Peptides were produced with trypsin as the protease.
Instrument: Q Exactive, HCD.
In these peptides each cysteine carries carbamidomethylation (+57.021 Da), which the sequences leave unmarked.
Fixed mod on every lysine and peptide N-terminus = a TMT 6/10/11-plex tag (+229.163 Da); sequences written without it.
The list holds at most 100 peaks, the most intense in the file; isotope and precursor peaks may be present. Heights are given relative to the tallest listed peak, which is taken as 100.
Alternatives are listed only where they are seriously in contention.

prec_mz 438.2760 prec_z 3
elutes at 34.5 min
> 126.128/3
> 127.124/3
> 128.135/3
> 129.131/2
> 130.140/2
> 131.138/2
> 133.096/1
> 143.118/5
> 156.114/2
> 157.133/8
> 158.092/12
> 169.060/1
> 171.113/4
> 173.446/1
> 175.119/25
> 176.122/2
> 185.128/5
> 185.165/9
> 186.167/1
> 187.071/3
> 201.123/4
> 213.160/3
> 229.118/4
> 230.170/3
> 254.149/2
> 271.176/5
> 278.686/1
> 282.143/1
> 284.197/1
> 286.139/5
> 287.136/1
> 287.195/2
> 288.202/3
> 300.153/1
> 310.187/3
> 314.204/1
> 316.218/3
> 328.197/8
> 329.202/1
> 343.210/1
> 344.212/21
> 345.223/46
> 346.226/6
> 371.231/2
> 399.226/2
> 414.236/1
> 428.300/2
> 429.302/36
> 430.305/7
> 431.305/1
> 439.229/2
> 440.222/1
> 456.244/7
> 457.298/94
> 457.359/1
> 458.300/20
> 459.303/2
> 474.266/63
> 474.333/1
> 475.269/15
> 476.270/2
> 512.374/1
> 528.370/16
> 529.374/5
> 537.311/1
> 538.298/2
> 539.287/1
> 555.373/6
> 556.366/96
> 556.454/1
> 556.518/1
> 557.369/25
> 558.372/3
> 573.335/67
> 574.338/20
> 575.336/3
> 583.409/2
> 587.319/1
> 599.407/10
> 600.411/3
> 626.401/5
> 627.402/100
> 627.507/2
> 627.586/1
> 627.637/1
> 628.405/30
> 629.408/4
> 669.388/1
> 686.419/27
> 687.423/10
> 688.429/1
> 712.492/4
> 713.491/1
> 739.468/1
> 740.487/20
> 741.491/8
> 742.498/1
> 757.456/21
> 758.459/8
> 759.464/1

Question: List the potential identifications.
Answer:
1. GGLVALVEGLR (99%)

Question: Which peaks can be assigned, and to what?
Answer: 126.128 tag reporter, 127.124 tag reporter, 128.135 tag reporter, 129.131 tag reporter, 130.140 tag reporter, 131.138 tag reporter, 143.118 GL-CO internal, 157.133 AL-CO internal, 158.092 y1-NH3+, 169.060 EG-H2O internal, 171.113 GL internal, 175.119 y1+, 176.122 y1+ M+1, 185.128 AL internal, 185.165 LV-CO internal, 186.167 LV-CO internal M+1, 187.071 EG internal, 201.123 VE-CO internal, 213.160 LV internal, 229.118 VE internal, 230.170 whole tag, 271.176 y2-NH3+, 282.143 EGL-H2O internal, 284.197 LVA internal, 286.139 VEG internal, 287.195 b1+, 288.202 y2+, 300.153 EGL internal, 316.218 a2+, 328.197 y3-NH3+, 329.202 y3-NH3+ M+1, 344.212 b2+, 345.223 y3+, 346.226 y3+ M+1, 399.226 LVEG internal, 429.302 a3+, 430.305 a3+ M+1, 431.305 a3+ M+2, 457.298 b3+, 458.300 b3+ M+1, 459.303 b3+ M+2, 474.266 y4+, 475.269 y4+ M+1, 476.270 y4+ M+2, 528.370 a4+, 529.374 a4+ M+1, 556.366 b4+, 557.369 b4+ M+1, 558.372 b4+ M+2, 573.335 y5+, 574.338 y5+ M+1, 575.336 y5+ M+2, 599.407 a5+, 600.411 a5+ M+1, 627.402 b5+, 669.388 y6-NH3+, 686.419 y6+, 687.423 y6+ M+1, 688.429 y6+ M+2, 712.492 a6+, 713.491 a6+ M+1, 740.487 b6+, 741.491 b6+ M+1, 742.498 b6+ M+2, 757.456 y7+, 758.459 y7+ M+1, 759.464 y7+ M+2

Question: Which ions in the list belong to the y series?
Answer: y1, y2, y3, y4, y5, y6 and y7.

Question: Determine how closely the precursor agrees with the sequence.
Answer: Theory gives m/z 438.2765; the error is then -1.2 ppm.

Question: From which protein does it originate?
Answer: Small ribosomal subunit protein bS1c (RPS1, Q93VC7), residues 200 to 210 (shared; other genes: 2).